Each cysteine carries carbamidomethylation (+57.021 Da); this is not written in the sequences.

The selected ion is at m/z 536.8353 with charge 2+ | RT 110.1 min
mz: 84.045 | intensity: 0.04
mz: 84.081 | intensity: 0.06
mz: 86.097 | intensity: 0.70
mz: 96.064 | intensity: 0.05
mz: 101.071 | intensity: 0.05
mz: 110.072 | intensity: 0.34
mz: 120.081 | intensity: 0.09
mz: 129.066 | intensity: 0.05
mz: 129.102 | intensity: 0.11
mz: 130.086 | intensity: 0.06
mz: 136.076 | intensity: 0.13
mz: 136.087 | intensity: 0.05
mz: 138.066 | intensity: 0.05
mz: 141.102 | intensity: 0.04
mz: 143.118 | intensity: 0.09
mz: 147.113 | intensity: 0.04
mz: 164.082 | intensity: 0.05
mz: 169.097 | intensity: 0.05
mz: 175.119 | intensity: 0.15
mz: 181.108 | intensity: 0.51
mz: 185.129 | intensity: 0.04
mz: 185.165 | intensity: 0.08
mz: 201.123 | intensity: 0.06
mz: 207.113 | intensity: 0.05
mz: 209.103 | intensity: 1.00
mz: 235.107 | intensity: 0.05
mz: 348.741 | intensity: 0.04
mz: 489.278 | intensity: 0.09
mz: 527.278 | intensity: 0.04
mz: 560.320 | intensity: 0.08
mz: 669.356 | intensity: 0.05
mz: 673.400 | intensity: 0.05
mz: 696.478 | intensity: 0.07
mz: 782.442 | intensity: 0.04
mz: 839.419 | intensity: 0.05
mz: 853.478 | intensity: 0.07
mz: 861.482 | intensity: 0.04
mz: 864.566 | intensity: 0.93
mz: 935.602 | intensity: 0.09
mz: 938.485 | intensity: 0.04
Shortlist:
1) HAPAPVLLVR (confidence 65%)
Interpreted peaks:
86.097 Imm-L/I
110.072 Imm-H
141.102 AP-CO internal
169.097 AP internal
175.119 y1
181.108 a2
209.103 b2
348.741 y6++
696.478 y6
864.566 y8
935.602 y9

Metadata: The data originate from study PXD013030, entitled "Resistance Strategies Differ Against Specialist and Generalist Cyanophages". enzyme=trypsin. Fragmentation was carried out by HCD, with Q Exactive as the instrument.